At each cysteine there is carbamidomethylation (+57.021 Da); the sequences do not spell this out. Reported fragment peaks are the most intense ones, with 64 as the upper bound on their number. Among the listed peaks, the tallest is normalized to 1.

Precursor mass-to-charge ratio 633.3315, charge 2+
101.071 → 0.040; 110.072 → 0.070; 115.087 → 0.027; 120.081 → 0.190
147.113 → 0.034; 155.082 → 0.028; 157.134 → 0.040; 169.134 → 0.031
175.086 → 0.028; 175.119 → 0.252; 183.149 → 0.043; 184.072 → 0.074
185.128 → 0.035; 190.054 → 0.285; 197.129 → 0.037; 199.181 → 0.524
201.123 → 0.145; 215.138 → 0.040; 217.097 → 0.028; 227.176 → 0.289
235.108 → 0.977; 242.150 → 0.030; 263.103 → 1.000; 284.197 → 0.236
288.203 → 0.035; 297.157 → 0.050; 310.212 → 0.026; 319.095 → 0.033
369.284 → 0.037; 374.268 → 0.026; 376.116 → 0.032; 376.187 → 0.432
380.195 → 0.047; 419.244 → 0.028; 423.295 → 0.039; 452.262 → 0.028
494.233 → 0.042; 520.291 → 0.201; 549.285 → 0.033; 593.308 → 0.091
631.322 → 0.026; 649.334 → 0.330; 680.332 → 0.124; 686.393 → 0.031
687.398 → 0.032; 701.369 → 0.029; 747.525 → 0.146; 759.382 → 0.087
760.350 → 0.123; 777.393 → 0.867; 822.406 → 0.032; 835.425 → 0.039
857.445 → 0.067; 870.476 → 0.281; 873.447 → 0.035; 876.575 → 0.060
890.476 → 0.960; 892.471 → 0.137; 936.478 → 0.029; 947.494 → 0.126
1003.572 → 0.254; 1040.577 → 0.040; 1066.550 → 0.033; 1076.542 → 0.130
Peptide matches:
* DFLLQQ[Deamidated]TMLR: 98%
Modified residues: deamidation on Q6 | Elemental formula: C56H92N14O17S | Matched intensity: 66% | Cleavages seen: 8 of 9
Marked peaks:
101.071,Imm-Q
120.081,Imm-F
175.119,y1+
199.181,internal-LL-CO
227.176,internal-LL
235.108,a2+
242.150,internal-LQ
263.103,b2+
288.203,y2+
376.187,b3+
380.195,y6-H2O++
419.244,y3+
520.291,y4+
631.322,y5-H2O+
649.334,y5+
759.382,y6-H2O+
777.393,y6+
873.447,y7-NH3+
890.476,y7+

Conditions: The sample comes from Homo sapiens. The sample: material: prostate tissue, FFPE radical prostatectomy; extract: whole cell protein extract, FASP digest; method: super-SILAC spike-in, SAX fractionation, Q Exactive. Cleaved with trypsin. The peptide ions were fragmented by HCD.